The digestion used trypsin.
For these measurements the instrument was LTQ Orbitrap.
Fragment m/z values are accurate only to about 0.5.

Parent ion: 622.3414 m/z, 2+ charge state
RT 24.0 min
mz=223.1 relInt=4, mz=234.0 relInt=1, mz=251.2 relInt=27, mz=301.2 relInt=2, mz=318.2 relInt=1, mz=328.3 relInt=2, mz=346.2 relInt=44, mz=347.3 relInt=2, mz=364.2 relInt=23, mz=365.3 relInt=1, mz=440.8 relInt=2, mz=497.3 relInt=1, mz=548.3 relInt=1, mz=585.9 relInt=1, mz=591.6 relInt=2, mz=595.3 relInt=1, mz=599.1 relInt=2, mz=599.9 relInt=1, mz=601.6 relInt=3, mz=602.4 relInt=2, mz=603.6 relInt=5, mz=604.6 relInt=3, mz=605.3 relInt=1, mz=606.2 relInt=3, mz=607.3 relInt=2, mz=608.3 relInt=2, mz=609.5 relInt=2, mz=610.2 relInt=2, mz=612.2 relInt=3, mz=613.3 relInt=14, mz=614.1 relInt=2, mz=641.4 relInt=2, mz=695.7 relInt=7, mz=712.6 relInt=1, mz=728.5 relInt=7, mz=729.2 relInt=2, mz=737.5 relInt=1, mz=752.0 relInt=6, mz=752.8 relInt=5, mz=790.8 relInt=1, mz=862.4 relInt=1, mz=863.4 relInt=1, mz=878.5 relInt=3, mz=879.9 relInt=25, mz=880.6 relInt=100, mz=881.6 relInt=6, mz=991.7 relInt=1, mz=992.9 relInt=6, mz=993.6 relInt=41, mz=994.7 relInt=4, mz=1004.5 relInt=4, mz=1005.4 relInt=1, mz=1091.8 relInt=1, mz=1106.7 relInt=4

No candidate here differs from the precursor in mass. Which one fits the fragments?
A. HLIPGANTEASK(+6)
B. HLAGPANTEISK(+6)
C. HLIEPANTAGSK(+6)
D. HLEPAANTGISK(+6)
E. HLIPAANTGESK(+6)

E

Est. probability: 99%
Fragment matches: {"b2": 251.2, "b3-H2O": 346.2, "b3": 364.2, "b3 13C": 365.3, "y9 2+": 440.8, "b6": 603.6, "p-H2O 2+": 613.3, "y9": 880.6, "y9 13C": 881.6, "y10": 993.6, "y10 13C": 994.7, "b10": 1004.5, "b10 13C": 1005.4, "y11": 1106.7}